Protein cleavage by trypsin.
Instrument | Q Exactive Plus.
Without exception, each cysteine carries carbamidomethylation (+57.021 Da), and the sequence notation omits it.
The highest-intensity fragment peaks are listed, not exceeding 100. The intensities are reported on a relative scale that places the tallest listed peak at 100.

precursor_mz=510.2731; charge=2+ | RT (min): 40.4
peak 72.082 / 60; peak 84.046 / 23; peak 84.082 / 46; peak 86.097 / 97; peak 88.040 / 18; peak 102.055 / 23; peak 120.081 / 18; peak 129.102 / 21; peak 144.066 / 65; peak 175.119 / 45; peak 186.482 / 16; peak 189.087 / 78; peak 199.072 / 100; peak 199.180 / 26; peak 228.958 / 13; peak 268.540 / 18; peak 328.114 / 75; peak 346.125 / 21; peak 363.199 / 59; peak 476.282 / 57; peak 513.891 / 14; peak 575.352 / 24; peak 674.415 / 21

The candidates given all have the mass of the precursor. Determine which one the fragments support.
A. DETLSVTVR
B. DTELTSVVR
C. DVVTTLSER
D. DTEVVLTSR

D; DTEVVLTSR. Tally of matched b and y ions: 3 for A, 3 for B, 1 for C and 6 for D.

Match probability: 0.99
What each peak is: 175.119: y(1), 363.199: y(3), 476.282: y(4), 575.352: y(5), 674.415: y(6), 346.125: b(3), 199.072: b(2)-H2O, 328.114: b(3)-H2O, 88.040: a(1), 189.087: a(2), 72.082: imm. V, 84.046: imm. E-H2O, 86.097: imm. L/I, 102.055: imm. E